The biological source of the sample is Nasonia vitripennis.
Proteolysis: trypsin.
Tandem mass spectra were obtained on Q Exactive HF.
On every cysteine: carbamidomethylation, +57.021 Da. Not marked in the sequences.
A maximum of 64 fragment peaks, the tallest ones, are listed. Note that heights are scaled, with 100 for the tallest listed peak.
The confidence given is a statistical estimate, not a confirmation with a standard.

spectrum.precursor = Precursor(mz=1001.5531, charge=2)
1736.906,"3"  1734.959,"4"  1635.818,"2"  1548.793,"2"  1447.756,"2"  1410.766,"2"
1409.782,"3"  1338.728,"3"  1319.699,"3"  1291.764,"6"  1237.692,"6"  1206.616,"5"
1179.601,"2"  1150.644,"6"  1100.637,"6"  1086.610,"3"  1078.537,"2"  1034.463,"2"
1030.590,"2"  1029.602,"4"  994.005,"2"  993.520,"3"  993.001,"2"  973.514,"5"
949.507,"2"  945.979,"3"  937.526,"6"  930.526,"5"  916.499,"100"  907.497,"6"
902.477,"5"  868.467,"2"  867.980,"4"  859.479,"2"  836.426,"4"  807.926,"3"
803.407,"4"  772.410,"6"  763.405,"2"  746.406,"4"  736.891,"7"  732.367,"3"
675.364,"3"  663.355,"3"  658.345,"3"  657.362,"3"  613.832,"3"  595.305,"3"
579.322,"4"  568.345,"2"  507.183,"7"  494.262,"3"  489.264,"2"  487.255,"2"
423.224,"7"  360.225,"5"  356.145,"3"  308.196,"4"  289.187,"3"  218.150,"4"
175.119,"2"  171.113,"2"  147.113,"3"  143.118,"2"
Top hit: AVPPIDATHAVAIASVEAAAK (confidence 99%)
Mods: none | Formula: C89H148N24O28 | Error: +1.1 ppm | Explained intensity: 63% | Cleavages seen: 16 of 20 | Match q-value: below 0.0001 | Precursor neutral mass: 2001.092 Da | Residues whose order the peaks leave open: A1-V2, P4-D6, S15-V16
Ion assignments:
147.113: y1
218.150: y2
289.187: y3
360.225: y4
489.264: y5
675.364: y7
746.406: y8
859.479: y9
930.526: y10
1029.602: y11
1100.637: y12
1237.692: y13
1338.728: y14
1409.782: y15
1734.959: y18
867.980: y18²⁺
916.499: y19²⁺
171.113: b2
902.477: b9
973.514: b10
487.255: b10²⁺
657.362: y7-H2O
658.345: y7-NH3
907.497: y19-H2O²⁺
143.118: a2
308.196: int. PPI
423.224: int. PPID
494.262: int. PPIDA